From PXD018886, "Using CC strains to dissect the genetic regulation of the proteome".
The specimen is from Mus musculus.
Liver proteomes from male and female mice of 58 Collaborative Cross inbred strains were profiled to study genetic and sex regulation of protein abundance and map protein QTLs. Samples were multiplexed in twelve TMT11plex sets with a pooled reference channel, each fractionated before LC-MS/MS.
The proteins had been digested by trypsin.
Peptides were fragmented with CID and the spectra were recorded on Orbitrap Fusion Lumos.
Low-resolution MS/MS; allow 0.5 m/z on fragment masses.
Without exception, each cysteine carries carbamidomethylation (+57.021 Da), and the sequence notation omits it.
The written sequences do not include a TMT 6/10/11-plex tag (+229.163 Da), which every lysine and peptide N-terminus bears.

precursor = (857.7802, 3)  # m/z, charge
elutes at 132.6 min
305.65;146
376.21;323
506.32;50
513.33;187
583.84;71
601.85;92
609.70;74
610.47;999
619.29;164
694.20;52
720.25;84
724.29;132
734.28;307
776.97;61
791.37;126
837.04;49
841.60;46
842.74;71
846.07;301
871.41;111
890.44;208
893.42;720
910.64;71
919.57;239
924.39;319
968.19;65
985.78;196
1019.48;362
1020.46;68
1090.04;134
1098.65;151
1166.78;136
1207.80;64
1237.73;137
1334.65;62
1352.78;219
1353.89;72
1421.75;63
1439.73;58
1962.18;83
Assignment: YLLN[+0.9840]GVEFADSFNFNPHK
Est. probability: 0.98
Formula: C115[13C]8H177N25[15N]2O33
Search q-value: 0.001
Protein: Aromatic-L-amino-acid decarboxylase (Ddc, O88533)
Position in protein: 286-303
Order not fixed by the main ion series: Y1-L2, L3-N4, F12-N13
Annotation: 376.21 = y1 | 513.33 = y2 | 305.65 = y3++ | 724.29 = y4 | 871.41 = y5 | 776.97 = y11++ | 841.60 = y12++ | 919.57 = y14++ | 506.32 = b2 | 734.28 = b4 | 791.37 = b5 | 890.44 = b6 | 1019.48 = b7 | 1166.78 = b8 | 583.84 = b8++ | 1237.73 = b9 | 1352.78 = b10 | 1439.73 = b11 | 720.25 = b11++ | 924.39 = b14++ | 1962.18 = b15 | 1098.65 = b17++ | 694.20 = y10-H2O++ | 910.64 = y14-H2O++ | 1421.75 = b11-H2O | 619.29 = b3 or b9++ | 1020.46 = b7 isotope | 1353.89 = b10 isotope